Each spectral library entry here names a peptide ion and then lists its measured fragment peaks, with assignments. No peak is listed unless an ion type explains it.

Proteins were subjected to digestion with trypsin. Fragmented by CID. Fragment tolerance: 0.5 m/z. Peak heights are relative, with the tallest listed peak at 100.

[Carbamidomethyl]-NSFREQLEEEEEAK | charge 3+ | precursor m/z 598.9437
466.6 [12] [b7++]
531.4 [20] [b8++]
562.2 [12] [b4]
695.4 [11] [y11++]
725.3 [9] [b11++]
734.2 [20] [y6]
768.9 [100] [y12++]
812.5 [9] [y13++]
863.2 [16] [y7]
Estimated probability: 85%